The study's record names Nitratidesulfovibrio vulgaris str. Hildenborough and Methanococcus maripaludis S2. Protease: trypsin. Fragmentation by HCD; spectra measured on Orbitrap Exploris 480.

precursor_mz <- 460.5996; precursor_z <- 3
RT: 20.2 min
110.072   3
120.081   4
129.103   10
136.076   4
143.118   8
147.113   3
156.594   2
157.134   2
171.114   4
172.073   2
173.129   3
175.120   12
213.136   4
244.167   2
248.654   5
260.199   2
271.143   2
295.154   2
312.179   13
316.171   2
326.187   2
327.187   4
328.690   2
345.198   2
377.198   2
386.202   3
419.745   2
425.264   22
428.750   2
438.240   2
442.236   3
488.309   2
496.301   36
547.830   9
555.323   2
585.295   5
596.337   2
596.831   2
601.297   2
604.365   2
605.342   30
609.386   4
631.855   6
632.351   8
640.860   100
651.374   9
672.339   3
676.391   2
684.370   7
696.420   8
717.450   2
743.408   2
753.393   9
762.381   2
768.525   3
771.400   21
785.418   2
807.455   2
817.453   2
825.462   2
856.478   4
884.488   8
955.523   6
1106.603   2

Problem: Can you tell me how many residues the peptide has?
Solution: 12 residues in total.

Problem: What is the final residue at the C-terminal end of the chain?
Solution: The residue is arginine (R).

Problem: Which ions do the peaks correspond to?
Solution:
- 175.120: y1 +R
- 312.179: y2 +H
- 156.594: y2++
- 425.264: y3 +L
- 213.136: y3++
- 496.301: y4 +A
- 248.654: y4++
- 609.386: y5 +L
- 696.420: y6 +S
- 825.462: y7 +E
- 547.830: y9++ +RL
- 605.342: y10++ +D
- 640.860: y11++ +A
- 171.114: b2 +VA
- 555.323: b5 +DRL
- 684.370: b6 +E
- 771.400: b7 +S
- 386.202: b7++
- 884.488: b8 +L
- 955.523: b9 +A
- 295.154: y2-NH3
- 807.455: y7-H2O
- 596.337: y10-H2O++
- 596.831: y10-NH3++
- 631.855: y11-H2O++
- 632.351: y11-NH3++
- 753.393: b7-H2O
- 377.198: b7-H2O++
- 143.118: a2
- 743.408: a7
- 110.072: imm(H)

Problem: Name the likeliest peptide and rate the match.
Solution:
* VADRLESLALHR (confidence 99%)

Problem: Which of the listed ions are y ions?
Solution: y1, y2, y3, y4, y5, y6, y7, y9, y10 and y11.

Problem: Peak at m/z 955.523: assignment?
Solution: m/z 955.523, ion b9, the first 9 residues (VADRLESLA), charge 1+.